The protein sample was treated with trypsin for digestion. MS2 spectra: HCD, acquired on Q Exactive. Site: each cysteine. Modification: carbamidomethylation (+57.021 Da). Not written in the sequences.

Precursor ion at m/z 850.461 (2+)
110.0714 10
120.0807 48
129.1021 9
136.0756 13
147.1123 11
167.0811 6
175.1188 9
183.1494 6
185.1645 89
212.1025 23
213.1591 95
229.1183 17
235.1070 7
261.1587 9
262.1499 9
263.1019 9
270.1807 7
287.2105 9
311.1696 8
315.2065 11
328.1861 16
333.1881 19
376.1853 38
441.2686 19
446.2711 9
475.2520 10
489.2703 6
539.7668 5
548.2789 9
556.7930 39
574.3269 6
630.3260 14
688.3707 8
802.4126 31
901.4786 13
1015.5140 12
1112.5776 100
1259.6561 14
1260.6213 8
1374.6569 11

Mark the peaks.
y(1) +R at 175.1188; y(2) +S at 262.1499; y(3) +A at 333.1881; y(4) +I at 446.2711; y(5) +Q at 574.3269; y(6) +N at 688.3707; y(7) +N at 802.4126; y(8) +V at 901.4786; y(9) +N at 1015.5140; y(10) +P at 1112.5776; y(10)^2 at 556.7930; y(11) +F at 1259.6561; y(11)^2 at 630.3260; y(12) +D at 1374.6569; b(2) +LV at 213.1591; b(4) +LD at 441.2686; y(10)-NH3^2 at 548.2789; a(2) at 185.1645; int PN at 212.1025; int LD at 229.1183; int DF-CO at 235.1070; int DF at 263.1019; int PNV at 311.1696; int VLD at 328.1861; int LDF at 376.1853; int VLDF at 475.2520; Imm-F at 120.0807

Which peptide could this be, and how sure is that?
{"LVLDFPNVNNQIASR": "99%"}

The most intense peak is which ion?
The ion observed at m/z 1112.5776 is y(10). It represents the last 10 residues (PNVNNQIASR), charge 1+.

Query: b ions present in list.
b2 and b4.